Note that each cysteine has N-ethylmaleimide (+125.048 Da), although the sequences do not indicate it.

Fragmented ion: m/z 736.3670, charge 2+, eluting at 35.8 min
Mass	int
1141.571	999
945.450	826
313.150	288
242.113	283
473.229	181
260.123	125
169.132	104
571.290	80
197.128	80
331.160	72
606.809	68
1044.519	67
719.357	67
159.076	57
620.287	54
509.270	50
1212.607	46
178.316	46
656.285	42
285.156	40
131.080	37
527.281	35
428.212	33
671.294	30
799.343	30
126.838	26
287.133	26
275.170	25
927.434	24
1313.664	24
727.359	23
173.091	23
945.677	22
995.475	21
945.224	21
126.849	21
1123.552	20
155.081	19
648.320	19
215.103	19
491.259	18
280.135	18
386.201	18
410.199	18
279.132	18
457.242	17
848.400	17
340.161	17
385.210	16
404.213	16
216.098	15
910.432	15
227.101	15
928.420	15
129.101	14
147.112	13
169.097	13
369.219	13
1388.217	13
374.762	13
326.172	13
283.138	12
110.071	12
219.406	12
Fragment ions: [(147.112, "y1+ +K"), (275.170, "y2+ +Q"), (404.213, "y3+ +E"), (620.287, "y5+ +SE"), (719.357, "y6+ +V"), (848.400, "y7+ +E"), (945.450, "y8+ +P"), (473.229, "y8++"), (1044.519, "y9+ +V"), (1141.571, "y10+ +P"), (571.290, "y10++"), (1212.607, "y11+ +A"), (606.809, "y11++"), (1313.664, "y12+ +T"), (159.076, "b2+ +SA"), (260.123, "b3+ +T"), (331.160, "b4+ +A"), (428.212, "b5+ +P"), (527.281, "b6+ +V"), (129.101, "y1-H2O+"), (386.201, "y3-H2O+"), (927.434, "y8-H2O+"), (928.420, "y8-NH3+"), (1123.552, "y10-H2O+"), (648.320, "y12-H2O++"), (242.113, "b3-H2O+"), (313.150, "b4-H2O+"), (410.199, "b5-H2O+"), (509.270, "b6-H2O+"), (131.080, "a2+"), (727.359, "prec-H2O++"), (155.081, "AT-H2O internal"), (169.097, "AP internal"), (169.132, "PV-CO internal"), (173.091, "AT internal"), (197.128, "PV internal"), (227.101, "PE internal"), (326.172, "VPE internal")]
Rank 1: SATAPVPEVSEEQK 0.99
PTMs: none
Calculated monoisotopic mass: 1470.7202 Da
Precursor mass error: -0.5 ppm
Cleavages seen: 11 of 13

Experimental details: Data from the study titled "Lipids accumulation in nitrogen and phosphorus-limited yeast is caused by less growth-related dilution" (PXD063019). Species in the dataset: Yarrowia lipolytica and Rhodotorula toruloides. The sample: strain: IFO0880; material: cells; method: label-free data-dependent acquisition, Orbitrap Fusion Lumos. The proteins were cleaved with trypsin. These are HCD spectra.